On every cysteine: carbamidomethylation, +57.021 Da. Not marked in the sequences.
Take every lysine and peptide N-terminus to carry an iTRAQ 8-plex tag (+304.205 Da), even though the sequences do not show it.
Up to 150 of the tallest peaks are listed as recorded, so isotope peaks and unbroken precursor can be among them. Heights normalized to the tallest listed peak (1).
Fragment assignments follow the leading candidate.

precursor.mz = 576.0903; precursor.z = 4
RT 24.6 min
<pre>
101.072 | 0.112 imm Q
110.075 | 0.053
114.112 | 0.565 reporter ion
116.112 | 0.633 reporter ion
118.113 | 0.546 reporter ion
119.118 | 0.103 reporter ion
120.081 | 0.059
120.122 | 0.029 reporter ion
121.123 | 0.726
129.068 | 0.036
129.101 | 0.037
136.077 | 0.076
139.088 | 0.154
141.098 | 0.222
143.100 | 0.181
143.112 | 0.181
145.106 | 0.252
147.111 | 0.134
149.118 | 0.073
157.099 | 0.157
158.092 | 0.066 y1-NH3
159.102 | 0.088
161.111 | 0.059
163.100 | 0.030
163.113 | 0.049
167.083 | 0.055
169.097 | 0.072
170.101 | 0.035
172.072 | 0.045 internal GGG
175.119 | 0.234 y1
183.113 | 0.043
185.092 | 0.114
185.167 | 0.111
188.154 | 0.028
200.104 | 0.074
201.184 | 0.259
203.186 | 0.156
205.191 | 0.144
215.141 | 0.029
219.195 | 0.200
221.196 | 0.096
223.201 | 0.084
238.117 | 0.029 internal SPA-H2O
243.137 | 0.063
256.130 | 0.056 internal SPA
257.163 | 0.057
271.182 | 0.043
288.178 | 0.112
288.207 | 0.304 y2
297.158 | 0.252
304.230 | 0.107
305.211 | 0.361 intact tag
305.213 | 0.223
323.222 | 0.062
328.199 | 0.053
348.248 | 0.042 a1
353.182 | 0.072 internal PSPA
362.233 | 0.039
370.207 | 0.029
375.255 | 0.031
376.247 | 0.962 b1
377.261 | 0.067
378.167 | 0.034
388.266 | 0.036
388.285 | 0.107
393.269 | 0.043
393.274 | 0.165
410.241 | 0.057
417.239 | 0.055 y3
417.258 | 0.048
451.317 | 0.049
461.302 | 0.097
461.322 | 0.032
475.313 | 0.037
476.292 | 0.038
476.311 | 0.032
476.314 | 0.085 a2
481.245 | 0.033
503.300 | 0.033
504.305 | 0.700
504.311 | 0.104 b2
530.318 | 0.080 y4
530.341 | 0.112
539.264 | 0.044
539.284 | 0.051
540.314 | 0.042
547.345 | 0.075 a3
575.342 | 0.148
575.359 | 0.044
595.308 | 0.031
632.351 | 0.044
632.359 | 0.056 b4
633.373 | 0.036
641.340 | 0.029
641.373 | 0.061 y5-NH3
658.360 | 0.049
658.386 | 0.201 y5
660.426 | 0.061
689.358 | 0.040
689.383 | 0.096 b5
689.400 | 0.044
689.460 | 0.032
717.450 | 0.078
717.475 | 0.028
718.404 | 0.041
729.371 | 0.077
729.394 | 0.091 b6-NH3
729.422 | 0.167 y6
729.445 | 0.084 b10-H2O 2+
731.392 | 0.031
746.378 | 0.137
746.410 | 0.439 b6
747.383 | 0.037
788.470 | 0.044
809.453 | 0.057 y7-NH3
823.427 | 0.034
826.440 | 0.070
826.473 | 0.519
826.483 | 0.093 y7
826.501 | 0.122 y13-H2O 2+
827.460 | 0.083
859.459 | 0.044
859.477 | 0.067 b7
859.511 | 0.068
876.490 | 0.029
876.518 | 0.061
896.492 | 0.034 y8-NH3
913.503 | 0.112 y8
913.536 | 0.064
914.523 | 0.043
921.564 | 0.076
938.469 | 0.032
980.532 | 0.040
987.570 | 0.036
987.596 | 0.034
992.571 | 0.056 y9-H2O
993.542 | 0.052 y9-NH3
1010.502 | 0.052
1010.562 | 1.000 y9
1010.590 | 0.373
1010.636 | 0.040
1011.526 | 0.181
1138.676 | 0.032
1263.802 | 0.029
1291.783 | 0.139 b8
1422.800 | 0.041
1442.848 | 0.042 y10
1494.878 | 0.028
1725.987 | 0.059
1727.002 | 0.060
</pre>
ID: AQAGGGLKPSPAQLELR
Probability correct: 99%
Alternatives: none in contention
PTMs: only the fixed ones
Chemical formula: C87[13C]14H173N29[15N]2O29
Mass error: -4.6 ppm
Explained intensity: 43%
Protein match: Pyridoxal kinase (PDXK, A0ABI7XNQ4)
Protein positions: 276-292
Organism: Felis catus
Order not shown by the fragments: A3-G4

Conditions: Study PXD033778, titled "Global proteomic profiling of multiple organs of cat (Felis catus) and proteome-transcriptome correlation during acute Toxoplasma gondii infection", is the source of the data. Sample source (organism): Felis catus. Conditions of this sample: time: 7 days post-infection. The proteins were cleaved with trypsin. Instrument used: TripleTOF 5600.